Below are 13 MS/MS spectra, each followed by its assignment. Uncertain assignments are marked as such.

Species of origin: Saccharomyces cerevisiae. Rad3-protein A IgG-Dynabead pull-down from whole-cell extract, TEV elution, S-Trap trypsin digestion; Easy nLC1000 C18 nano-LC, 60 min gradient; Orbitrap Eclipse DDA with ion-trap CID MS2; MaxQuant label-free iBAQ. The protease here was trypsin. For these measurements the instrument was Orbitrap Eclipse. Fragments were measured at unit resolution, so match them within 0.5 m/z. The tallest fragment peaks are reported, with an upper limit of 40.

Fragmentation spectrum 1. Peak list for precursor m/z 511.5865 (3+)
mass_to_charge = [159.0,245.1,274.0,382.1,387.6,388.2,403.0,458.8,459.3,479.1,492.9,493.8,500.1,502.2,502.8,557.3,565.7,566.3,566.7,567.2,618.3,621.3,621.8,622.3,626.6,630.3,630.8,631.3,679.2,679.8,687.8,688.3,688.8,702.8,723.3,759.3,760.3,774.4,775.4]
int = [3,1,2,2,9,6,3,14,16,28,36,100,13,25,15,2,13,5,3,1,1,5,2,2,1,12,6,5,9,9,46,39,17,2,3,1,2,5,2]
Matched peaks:
y6	774.4
y6 2+	387.6
y9 2+	565.7
y10 2+	630.3
y11 2+	687.8
y11 3+	458.8
y12 2+	723.3
b2	159.0
b3	274.0
b4	403.0
b7	759.3
b12 2+	679.8
y10-H2O 2+	621.3
b5-NH3	500.1
y6 iso1	775.4
Best match: SADENNKPPNYKR (confidence 99%)
Calculated monoisotopic mass: 1531.7379 Da; Share of listed intensity explained: 30%; Cleavages seen: 6 of 12

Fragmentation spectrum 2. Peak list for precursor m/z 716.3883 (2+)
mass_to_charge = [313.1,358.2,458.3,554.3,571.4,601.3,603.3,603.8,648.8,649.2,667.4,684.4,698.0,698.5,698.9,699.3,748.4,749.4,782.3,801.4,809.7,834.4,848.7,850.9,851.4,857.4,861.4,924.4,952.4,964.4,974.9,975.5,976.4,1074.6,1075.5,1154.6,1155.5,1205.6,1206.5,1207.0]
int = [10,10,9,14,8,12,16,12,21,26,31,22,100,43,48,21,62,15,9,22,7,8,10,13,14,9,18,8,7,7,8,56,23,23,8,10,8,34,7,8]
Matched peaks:
y5	649.2
y6	748.4
y7	861.4
y8	975.5
y9	1074.6
y10	1205.6
y10 2+	603.3
b3	358.2
b5	571.4
b6	684.4
b10	1154.6
b5-NH3	554.3
b6-NH3	667.4
y6 iso1	749.4
y8 iso1	976.4
y9 iso1	1075.5
b10 iso1	1155.5
y10 iso1	1206.5
Best match: LLMVNIVEEICR (confidence 90%)

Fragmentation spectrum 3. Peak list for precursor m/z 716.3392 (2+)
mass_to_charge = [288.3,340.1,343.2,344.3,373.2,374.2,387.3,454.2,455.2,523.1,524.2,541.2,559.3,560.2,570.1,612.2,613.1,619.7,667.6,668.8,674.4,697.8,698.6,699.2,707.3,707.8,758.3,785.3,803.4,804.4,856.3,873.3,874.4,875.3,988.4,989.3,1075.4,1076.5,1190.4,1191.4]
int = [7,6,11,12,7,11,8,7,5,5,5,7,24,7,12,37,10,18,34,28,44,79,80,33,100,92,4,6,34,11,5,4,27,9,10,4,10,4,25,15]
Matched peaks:
y2	288.3
y3	387.3
y5	559.3
y6	674.4
y7	803.4
y8	874.4
y9	988.4
y10	1075.4
y11	1190.4
b7	758.3
b8	873.3
y7-H2O	785.3
b3-NH3	340.1
b5-NH3	541.2
b6-NH3	612.2
precursor-H2O 2+	707.3
y5 iso1	560.2
b6-NH3 iso1	613.1
y7 iso1	804.4
y8 iso1	875.3
y9 iso1	989.3
y10 iso1	1076.5
y11 iso1	1191.4
Best match: QLDSNAEDGDVLR (confidence 99%)
Calculated monoisotopic mass: 1430.6638 Da; Share of listed intensity explained: 48%; Cleavages seen: 9 of 12

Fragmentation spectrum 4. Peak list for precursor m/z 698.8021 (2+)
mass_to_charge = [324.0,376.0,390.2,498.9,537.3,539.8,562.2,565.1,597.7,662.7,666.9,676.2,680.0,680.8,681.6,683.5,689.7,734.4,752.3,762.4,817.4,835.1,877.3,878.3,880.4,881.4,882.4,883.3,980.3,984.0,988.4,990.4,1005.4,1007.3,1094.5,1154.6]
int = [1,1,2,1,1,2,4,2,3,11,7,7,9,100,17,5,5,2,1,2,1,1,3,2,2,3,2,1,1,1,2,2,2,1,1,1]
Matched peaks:
y4	565.1
y5	680.0
precursor-H2O 2+	689.7
Best match: KDDDDKDENFR (confidence 60%)

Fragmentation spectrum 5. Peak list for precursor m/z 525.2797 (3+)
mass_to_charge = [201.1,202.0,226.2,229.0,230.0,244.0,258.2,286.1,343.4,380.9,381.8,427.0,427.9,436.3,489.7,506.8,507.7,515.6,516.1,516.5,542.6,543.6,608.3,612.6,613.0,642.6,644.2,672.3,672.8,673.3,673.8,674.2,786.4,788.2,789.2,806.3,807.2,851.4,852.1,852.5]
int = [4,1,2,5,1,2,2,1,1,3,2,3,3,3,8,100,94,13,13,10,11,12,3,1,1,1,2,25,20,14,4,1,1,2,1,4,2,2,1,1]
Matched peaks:
y11 2+	608.3
y12 2+	672.3
Best match: ETQKEGDKVCIVPK (confidence 90%)

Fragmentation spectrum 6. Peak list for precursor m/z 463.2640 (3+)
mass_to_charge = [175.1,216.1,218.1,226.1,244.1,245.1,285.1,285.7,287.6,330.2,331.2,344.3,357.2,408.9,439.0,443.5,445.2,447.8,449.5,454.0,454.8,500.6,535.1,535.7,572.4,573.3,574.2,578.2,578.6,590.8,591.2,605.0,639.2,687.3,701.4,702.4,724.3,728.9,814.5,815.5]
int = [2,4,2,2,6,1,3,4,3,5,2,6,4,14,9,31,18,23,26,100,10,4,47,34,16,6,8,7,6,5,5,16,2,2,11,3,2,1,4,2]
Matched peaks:
y5	572.4
y6	701.4
y7	814.5
b2	216.1
b5	574.2
b5 2+	287.6
b6	687.3
b6 2+	344.3
b7 2+	408.9
y5 iso1	573.3
y6 iso1	702.4
y7 iso1	815.5
Best match: SKETQIELQLAK (confidence 90%)
Calculated monoisotopic mass: 1386.7718 Da; Share of listed intensity explained: 18%; Cleavages seen: 4 of 11

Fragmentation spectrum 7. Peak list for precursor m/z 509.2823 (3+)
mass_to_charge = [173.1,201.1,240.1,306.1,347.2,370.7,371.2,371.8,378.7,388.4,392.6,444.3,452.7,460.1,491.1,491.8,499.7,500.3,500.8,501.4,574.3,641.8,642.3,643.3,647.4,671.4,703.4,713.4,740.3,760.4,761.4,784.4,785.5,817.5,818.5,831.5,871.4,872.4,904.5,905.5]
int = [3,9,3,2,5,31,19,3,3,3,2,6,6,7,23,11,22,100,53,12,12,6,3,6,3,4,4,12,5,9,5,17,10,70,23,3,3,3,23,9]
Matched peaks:
y3 2+	201.1
y9 2+	491.8
b10 2+	499.7
y6 2+ or y10 3+	371.2
Best match: KSQAEPSGIVEPKR (confidence 90%)
Calculated monoisotopic mass: 1524.8260 Da; Share of listed intensity explained: 11%; Cleavages seen: 3 of 13

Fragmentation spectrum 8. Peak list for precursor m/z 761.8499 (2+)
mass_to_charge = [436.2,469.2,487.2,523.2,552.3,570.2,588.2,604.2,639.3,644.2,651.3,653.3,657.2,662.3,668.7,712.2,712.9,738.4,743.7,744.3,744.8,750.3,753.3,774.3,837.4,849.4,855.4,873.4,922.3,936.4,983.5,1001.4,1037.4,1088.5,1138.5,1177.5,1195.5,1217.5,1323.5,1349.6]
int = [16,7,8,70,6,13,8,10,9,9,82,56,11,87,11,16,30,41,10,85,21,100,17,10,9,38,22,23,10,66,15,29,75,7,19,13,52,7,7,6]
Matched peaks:
y4	523.2
y7	922.3
y8	1037.4
y10 2+	604.2
y11 2+	668.7
y12 2+	712.2
b5-NH3	469.2
Best match: VSEGIDFDHQYGR (confidence 90%)
Calculated monoisotopic mass: 1521.6848 Da; Share of listed intensity explained: 18%; Cleavages seen: 6 of 12

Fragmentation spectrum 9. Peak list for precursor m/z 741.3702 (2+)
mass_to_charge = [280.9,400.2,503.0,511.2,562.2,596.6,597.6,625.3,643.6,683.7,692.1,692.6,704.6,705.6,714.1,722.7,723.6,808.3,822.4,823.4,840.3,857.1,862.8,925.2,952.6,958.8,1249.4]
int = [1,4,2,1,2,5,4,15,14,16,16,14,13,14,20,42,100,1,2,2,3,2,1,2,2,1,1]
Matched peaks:
y3	400.2
y5	625.3
y12 2+	683.7
b8-NH3	840.3
Best match: DNEGNEVVPKPQR (confidence 90%)
Calculated monoisotopic mass: 1480.7270 Da; Share of listed intensity explained: 13%; Cleavages seen: 3 of 12

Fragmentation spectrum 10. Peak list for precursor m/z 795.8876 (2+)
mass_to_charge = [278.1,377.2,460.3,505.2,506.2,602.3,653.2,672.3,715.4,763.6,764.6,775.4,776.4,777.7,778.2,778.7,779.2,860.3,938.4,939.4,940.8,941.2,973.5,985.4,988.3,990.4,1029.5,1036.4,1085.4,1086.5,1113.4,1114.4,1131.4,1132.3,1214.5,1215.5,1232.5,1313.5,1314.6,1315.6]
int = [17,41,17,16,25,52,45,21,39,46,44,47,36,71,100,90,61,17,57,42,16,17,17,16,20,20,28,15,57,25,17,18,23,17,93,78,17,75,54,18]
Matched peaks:
y4	460.3
y7	775.4
y8	938.4
y9	1085.4
y10	1214.5
y11	1313.5
b2	278.1
b3	377.2
b4	506.2
b5	653.2
b9	1131.4
b8-NH3	985.4
b9-H2O	1113.4
b9-NH3	1114.4
y8 iso1	939.4
y9 iso1	1086.5
b9 iso1	1132.3
y10 iso1	1215.5
y11 iso1	1314.6
Best match: NYVEFYDAESILK (confidence 99%)
Calculated monoisotopic mass: 1589.7613 Da; Share of listed intensity explained: 50%; Cleavages seen: 6 of 12

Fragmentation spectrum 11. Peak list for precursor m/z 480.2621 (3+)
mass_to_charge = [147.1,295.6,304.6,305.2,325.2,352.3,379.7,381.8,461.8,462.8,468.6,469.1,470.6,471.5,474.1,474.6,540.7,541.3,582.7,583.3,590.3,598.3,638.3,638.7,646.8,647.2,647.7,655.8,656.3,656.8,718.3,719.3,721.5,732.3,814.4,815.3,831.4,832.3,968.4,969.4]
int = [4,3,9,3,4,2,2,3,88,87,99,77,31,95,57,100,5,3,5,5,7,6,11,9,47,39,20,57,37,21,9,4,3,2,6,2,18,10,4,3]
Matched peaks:
y1	147.1
y4	471.5
y5 2+	304.6
y6	721.5
y9 2+	540.7
y10 2+	598.3
y11 2+	655.8
b4	474.1
b6	718.3
b7	831.4
b8	968.4
b10 2+	582.7
b11 2+	646.8
y6-H2O 2+	352.3
b7-NH3	814.4
b11-NH3 2+ or b11-H2O 2+	638.3
precursor-H2O 3+	474.6
b6 iso1	719.3
b7-NH3 iso1	815.3
b7 iso1	832.3
Best match: KDDDMLLHPVKK (confidence 99%)
Calculated monoisotopic mass: 1437.7650 Da; Share of listed intensity explained: 46%; Cleavages seen: 9 of 11

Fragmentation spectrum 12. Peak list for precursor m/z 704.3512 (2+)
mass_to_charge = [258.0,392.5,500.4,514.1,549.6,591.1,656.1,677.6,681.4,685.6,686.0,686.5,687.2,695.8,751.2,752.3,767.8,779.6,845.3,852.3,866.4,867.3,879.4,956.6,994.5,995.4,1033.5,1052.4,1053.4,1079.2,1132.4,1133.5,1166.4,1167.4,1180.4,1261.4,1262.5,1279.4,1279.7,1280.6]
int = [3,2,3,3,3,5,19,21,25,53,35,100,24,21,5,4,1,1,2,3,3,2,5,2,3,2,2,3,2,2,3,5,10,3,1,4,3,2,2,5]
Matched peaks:
y7	751.2
y8	866.4
y10	1052.4
y11	1166.4
y12	1279.4
b8	845.3
b11	1132.4
y2-H2O	258.0
a5	514.1
y8 iso1	867.3
y10 iso1	1053.4
y11 iso1	1167.4
Best match: KLNGEDTSSTVEK (confidence 90%)
Calculated monoisotopic mass: 1406.6889 Da; Share of listed intensity explained: 10%; Cleavages seen: 7 of 12

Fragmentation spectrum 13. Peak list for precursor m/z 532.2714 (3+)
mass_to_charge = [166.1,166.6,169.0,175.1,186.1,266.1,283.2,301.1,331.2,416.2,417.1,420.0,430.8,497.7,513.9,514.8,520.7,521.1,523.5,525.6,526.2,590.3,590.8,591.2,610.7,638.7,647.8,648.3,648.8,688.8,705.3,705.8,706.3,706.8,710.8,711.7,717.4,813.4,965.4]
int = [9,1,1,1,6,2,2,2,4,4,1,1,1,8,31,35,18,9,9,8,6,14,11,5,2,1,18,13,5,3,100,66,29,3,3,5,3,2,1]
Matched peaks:
y2	331.2
y2 2+	166.1
y10 2+	590.3
y11 2+	647.8
y12 2+	705.3
b2	186.1
b4	416.2
b9	965.4
b13 2+	710.8
b7-H2O	717.4
b4 iso1	417.1
Best match: GKDDYGVMVLADRR (confidence 99%)
Calculated monoisotopic mass: 1593.7933 Da; Share of listed intensity explained: 37%; Cleavages seen: 6 of 13